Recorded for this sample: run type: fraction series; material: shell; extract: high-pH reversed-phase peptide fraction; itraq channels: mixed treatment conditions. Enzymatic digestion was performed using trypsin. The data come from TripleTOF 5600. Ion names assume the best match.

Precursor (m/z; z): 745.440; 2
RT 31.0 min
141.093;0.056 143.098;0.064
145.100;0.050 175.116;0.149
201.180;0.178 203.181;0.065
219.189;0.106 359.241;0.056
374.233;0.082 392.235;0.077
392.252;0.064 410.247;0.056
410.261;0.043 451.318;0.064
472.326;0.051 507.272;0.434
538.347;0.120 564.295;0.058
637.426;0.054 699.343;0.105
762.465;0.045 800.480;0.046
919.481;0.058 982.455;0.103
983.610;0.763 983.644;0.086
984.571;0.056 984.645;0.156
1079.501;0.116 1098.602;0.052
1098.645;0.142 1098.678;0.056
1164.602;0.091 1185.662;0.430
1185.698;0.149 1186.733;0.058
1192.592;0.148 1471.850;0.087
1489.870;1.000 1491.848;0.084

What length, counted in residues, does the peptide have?
The peptide is 11 residues long.

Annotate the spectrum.
175.116 [y1 +R], 359.241 [y3 +AL], 472.326 [y4 +L], 983.610 [y9], 1098.645 [y10 +N[Deamidated]], 392.252 [b1 +[iTRAQ8plex]-S], 507.272 [b2 +N[Deamidated]], 564.295 [b3 +G], 919.481 [b6 +LQN], 1489.870 [precursor]

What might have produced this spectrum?
1) [iTRAQ8plex]-SN[Deamidated]GLQNVLALR, probability 99%

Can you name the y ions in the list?
y1, y3, y4, y9 and y10.

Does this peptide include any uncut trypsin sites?
There are none.

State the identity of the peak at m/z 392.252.
For m/z 392.252, the assignment is b1: the first residue (S), charge 1+.